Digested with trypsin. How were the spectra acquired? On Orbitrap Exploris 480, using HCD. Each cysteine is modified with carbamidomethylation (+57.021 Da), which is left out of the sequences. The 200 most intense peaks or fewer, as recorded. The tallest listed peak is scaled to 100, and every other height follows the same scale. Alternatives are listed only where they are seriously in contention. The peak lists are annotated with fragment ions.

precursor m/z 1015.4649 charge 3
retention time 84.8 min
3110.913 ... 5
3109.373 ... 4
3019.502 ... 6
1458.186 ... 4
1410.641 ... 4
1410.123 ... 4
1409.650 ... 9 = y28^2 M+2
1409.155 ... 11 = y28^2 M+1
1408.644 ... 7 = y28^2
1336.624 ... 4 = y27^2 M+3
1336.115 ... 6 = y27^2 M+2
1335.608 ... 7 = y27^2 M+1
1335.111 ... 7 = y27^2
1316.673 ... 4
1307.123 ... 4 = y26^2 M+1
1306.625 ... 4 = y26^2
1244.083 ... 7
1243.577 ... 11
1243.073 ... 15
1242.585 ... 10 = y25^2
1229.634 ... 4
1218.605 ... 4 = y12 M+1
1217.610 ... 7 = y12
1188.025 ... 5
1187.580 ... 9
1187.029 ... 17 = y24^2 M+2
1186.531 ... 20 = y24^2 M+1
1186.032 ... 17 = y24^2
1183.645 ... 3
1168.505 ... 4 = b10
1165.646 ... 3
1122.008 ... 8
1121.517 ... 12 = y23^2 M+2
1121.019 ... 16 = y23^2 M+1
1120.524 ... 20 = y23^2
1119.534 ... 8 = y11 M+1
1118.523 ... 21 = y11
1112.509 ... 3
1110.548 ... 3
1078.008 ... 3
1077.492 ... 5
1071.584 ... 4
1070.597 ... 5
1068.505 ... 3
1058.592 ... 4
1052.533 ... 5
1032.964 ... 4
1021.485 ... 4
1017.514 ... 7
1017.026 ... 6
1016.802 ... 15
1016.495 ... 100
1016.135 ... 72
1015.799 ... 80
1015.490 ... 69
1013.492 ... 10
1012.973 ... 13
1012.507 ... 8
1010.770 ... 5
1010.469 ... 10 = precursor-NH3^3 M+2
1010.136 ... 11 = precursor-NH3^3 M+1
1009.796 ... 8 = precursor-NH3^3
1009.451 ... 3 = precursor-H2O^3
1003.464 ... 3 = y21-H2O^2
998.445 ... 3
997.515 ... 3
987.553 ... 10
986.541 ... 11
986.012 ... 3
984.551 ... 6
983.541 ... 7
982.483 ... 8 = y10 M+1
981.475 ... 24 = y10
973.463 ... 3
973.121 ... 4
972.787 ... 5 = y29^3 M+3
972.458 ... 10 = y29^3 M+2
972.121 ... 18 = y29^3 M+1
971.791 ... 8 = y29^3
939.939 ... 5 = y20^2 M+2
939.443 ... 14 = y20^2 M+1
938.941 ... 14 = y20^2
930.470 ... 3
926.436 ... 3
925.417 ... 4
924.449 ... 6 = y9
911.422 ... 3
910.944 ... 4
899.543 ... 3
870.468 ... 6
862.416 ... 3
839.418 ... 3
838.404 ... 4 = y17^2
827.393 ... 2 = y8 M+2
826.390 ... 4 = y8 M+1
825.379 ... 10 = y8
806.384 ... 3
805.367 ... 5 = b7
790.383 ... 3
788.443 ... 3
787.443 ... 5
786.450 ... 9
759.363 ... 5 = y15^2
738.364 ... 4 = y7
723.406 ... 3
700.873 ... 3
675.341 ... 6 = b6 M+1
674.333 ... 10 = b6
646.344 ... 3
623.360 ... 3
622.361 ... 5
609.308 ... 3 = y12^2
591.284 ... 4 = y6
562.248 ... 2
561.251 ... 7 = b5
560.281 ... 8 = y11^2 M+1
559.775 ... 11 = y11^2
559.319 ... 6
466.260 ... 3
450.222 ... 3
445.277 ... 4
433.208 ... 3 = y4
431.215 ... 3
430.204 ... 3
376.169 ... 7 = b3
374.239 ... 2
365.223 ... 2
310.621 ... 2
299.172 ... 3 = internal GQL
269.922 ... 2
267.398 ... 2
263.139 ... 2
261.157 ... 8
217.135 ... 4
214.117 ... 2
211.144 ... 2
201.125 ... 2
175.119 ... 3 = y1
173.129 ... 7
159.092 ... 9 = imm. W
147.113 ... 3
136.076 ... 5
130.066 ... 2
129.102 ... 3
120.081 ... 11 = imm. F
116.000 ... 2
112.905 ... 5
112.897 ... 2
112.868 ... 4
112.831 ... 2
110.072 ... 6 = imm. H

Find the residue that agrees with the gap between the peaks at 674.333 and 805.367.
The observed gap, 131.034, agrees with the residue mass of methionine (M), 131.040.

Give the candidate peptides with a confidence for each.
MPFGQLMSEFGGSGTGGWVHGVSFSASGNR, confident